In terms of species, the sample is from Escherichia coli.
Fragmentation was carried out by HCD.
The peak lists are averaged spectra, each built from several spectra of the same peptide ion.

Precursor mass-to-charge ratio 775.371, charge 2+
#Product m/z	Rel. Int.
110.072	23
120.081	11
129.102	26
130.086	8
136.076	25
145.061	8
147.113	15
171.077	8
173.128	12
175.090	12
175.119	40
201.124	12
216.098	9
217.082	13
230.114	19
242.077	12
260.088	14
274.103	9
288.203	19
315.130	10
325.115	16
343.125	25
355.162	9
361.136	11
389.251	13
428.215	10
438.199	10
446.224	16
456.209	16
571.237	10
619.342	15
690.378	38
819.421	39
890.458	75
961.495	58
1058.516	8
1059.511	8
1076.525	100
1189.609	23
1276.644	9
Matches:
1. TN(+0.98)GSLN(+0.98)AAEATETLR [99%]
Mods: deamidation on N2 and deamidation on N6
Formula: C62H104N18O28
Monoisotopic mass: 1548.7267 Da
Matched intensity: 72%
Organism: Escherichia coli
Order not fixed by the main ion series: T1-N2, T11-E12
Identified fragments:
175.119	y1
288.203	y2
389.251	y3
619.342	y5
690.378	y6
819.421	y7
890.458	y8
961.495	y9
1076.525	y10
1189.609	y11
1276.644	y12
217.082	b2
274.103	b3
361.136	b4
1058.516	y10-H2O
343.125	b4-H2O
456.209	b5-H2O
571.237	b6-H2O
145.061	GS internal
173.128	SL-CO internal
201.124	SL internal
242.077	N(+0.98)GS-H2O internal
260.088	N(+0.98)GS internal
1059.511	y10-H2O iso1